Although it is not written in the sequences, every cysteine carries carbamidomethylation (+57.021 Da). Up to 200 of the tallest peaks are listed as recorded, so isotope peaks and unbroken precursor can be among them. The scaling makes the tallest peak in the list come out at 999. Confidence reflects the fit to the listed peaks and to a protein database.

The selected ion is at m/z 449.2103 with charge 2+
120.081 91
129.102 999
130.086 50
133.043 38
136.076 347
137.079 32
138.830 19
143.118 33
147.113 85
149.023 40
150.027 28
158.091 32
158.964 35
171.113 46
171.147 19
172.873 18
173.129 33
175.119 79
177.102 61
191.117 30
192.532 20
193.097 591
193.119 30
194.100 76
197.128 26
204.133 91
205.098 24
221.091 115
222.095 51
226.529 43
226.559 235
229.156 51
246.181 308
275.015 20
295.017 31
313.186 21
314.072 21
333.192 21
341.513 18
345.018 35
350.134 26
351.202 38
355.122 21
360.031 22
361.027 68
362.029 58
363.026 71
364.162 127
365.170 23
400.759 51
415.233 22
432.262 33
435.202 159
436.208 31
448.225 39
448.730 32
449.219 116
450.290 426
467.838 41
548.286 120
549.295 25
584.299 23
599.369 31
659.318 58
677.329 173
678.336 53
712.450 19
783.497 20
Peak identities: 147.113 = y1 +K, 204.133 = y2 +G, 364.162 = y3 +C, 435.202 = y4 +A, 548.286 = y5 +L, 677.329 = y6 +E, 221.091 = b2 +GY, 350.134 = b3 +E, 129.102 = y1-H2O, 130.086 = y1-NH3, 659.318 = y6-H2O, 193.097 = a2, 133.043 = immonium C(cam), 136.076 = immonium Y, 137.079 = immonium Y+i, 194.100 = a2+i, 436.208 = y4+i, 549.295 = y5+i, 678.336 = y6+i
Hits:
* GYELACGK, probability 99%
Mods: only the fixed ones | Chemical formula: C38H60N10O13S | Calculated monoisotopic mass: 896.4062 Da | Precursor mass error: -0.2 ppm | Explained intensity: 54% | Observed mass: 896.406 Da | Stretches of unproven order: G1-Y2

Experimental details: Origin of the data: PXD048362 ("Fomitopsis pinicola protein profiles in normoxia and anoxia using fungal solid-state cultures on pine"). Derived from Fomitopsis pinicola. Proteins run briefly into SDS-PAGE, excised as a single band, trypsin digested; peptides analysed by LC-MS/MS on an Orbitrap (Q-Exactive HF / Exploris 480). Peptides were produced with trypsin as the protease. Acquisition was done on Orbitrap Exploris 480.